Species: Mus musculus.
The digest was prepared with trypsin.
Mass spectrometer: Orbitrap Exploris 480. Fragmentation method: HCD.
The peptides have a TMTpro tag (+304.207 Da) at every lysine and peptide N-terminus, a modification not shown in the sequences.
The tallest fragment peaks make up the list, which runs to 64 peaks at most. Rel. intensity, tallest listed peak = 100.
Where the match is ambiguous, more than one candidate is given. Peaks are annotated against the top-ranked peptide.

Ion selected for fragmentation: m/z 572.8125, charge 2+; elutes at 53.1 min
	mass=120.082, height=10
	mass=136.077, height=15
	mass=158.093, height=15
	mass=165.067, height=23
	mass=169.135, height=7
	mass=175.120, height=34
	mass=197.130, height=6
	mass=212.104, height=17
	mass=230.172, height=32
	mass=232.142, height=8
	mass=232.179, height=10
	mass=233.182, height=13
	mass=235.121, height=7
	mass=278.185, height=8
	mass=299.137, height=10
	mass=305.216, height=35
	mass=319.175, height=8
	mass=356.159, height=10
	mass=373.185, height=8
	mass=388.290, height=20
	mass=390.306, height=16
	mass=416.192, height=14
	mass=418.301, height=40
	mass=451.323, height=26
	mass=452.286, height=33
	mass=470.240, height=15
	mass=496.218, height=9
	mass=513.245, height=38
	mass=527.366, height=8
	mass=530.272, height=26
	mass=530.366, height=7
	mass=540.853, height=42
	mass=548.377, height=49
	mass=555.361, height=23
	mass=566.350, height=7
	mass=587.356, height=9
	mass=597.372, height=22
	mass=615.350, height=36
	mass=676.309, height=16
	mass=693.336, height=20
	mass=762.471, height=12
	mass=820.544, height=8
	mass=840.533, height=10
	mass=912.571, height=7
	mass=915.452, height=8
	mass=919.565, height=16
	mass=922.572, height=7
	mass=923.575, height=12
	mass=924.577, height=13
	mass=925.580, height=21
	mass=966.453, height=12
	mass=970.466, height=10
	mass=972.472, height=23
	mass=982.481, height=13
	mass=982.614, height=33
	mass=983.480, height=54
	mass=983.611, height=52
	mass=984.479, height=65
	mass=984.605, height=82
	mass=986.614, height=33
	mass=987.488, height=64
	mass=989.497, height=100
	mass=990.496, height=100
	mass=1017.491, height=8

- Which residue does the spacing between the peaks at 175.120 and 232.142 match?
  The observed gap, 57.022, agrees with the residue mass of glycine (G), 57.021.

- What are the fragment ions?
  175.120 → y1
232.142 → y2
319.175 → y3
530.272 → y5
693.336 → y6
452.286 → b1
615.350 → b2
158.093 → y1-NH3
416.192 → y4-NH3
513.245 → y5-NH3
676.309 → y6-NH3
587.356 → a2
120.082 → immonium F
136.077 → immonium Y
305.216 → intact tag

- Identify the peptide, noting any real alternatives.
  FYPNSGR - very high

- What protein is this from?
  Melanoma inhibitory activity protein 2 (Mia2, Q91ZV0), residues 1220 to 1226.

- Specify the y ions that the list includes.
  y1, y2, y3, y5 and y6.

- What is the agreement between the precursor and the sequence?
  The mass error is +9.3 ppm, as the calculated m/z is 572.8072.